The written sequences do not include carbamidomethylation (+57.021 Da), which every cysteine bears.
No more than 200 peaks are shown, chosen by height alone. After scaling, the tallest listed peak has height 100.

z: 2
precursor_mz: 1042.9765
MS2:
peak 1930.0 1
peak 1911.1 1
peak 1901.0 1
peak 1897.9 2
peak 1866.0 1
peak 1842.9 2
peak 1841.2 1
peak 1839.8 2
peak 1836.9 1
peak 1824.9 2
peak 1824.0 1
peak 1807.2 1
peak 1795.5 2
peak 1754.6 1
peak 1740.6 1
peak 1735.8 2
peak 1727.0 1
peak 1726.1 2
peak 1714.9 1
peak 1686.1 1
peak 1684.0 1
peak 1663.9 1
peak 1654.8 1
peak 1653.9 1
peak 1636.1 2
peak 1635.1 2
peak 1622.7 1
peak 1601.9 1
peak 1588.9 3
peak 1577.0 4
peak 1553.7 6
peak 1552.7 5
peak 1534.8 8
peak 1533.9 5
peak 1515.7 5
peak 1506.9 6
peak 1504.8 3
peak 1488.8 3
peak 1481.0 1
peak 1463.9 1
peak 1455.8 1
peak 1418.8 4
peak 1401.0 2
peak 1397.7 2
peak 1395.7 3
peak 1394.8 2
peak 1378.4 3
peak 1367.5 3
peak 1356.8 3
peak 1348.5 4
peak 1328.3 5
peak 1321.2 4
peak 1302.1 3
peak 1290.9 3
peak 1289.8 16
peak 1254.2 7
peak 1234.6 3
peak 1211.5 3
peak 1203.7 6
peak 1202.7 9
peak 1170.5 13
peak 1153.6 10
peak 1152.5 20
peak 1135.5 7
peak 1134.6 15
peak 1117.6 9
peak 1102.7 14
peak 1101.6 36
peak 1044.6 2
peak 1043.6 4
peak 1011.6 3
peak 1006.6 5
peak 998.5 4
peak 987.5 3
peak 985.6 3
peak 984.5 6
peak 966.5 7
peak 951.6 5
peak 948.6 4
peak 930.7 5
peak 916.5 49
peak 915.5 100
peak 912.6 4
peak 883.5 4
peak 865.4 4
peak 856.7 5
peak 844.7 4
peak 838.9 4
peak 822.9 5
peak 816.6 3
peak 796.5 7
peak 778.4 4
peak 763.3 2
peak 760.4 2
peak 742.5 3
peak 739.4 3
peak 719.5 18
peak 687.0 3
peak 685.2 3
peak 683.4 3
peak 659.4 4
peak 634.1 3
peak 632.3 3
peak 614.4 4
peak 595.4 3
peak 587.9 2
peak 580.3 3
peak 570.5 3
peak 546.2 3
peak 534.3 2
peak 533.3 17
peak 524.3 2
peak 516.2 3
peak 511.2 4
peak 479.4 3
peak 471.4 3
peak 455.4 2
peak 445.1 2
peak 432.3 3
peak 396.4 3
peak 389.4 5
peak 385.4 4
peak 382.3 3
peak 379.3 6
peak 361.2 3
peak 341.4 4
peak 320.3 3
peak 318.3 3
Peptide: STFSEDESTWPVWTSTPK
Posterior probability: 0.99
Also possible: none in contention
Modifications: none
Error: +0.5 ppm
Bond coverage: 9 of 17
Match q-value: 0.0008
Protein's organism: Gallus gallus
Observed mass: 2083.938 Da
Fragment matches: 318.3 b3-H2O, 432.3 y4, 524.3 a5, 533.3 y5, 719.5 y6, 778.4 b7-H2O, 796.5 b7, 865.4 b8-H2O, 883.5 b8, 915.5 y8, 916.5 y8 isotope, 966.5 b9-H2O, 984.5 b9, 985.6 b9 isotope, 1101.6 y9, 1102.7 y9 isotope, 1152.5 b10-H2O, 1153.6 b10-H2O isotope, 1170.5 b10, 1202.7 y10, 1203.7 y10 isotope, 1289.8 y11, 1290.9 y11 isotope, 1418.8 y12, 1515.7 y13-H2O, 1533.9 y13, 1534.8 b13-H2O, 1552.7 b13

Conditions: Material from Gallus gallus was analysed. Digested with trypsin. Tandem mass spectra were obtained on LTQ Orbitrap Velos. Low-resolution MS/MS; allow 0.5 m/z on fragment masses.